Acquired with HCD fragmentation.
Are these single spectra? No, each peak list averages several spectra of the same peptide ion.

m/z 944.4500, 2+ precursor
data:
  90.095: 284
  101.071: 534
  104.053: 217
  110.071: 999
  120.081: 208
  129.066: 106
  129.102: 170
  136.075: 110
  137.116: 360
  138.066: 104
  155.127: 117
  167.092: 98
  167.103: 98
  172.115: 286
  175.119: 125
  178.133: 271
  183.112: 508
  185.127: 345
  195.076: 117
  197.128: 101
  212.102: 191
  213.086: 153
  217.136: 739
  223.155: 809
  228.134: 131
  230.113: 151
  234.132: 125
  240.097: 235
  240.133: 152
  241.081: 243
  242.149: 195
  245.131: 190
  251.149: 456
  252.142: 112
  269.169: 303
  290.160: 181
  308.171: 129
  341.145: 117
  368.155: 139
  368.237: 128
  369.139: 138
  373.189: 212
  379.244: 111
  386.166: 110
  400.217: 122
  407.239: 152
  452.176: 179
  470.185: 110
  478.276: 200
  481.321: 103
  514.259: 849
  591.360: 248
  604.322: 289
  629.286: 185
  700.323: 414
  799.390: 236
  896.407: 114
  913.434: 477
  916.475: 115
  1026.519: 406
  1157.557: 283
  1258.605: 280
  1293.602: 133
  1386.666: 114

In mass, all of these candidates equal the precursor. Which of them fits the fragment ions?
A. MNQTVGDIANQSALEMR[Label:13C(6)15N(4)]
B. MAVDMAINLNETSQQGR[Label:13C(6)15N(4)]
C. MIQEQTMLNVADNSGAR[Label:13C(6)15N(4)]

The answer is C.

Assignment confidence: 99%
Assignments: y1 (185.127) | y4 (400.217) | y5 (514.259) | y6 (629.286) | y7 (700.323) | y8 (799.390) | y9 (913.434) | y10 (1026.519) | y11 (1157.557) | y12 (1258.605) | y13 (1386.666) | b2 (245.131) | b3 (373.189) | y9-NH3 (896.407) | a2 (217.136) | int QEQ-H2O (368.155) | int QEQ (386.166) | Q immonium (101.071) | M immonium (104.053)